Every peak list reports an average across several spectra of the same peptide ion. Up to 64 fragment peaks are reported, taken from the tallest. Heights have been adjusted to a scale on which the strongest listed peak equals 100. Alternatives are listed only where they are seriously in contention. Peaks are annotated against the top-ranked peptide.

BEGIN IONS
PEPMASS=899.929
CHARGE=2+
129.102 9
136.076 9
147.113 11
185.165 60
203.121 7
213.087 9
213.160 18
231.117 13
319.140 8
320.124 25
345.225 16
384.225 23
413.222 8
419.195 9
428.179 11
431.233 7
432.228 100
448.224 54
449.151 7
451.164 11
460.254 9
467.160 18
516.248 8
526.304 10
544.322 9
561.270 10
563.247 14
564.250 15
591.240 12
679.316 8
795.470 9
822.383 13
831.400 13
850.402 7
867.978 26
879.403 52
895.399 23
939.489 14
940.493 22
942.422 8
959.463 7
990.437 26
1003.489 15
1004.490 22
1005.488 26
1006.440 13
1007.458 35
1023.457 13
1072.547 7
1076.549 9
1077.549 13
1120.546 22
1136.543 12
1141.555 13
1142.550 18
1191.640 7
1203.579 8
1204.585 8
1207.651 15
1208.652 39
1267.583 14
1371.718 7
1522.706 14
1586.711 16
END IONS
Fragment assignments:
- 129.102: y1-H2O
- 147.113: y1
- 185.165: a2
- 213.160: b2
- 319.140: internal GGGF
- 320.124: internal NGF[+0.9840]
- 384.225: b4
- 432.228: y4
- 467.160: internal NGF[+0.9840]M[+15.9949]
- 561.270: y5
- 679.316: b6
- 822.383: y8
- 850.402: y16(2+)
- 879.403: y9
- 959.463: b9-H2O
- 990.437: y10-NH3
- 1007.458: y10
- 1120.546: y11
- 1203.579: y12-CH4SO
- 1204.585: y12-CH4SO+i
- 1267.583: y12
- 1522.706: y15-CH4SO
- 1586.711: y15
Best hit: VINGF[+0.9840]M[+15.9949]IQGGGFEPGMK (99%)
Modifications: deamidation on F5 and oxidation on M6; Matched intensity: 47%; Cleavages seen: 11 of 16

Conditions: Sample species: Escherichia coli. Fragmentation was carried out by HCD.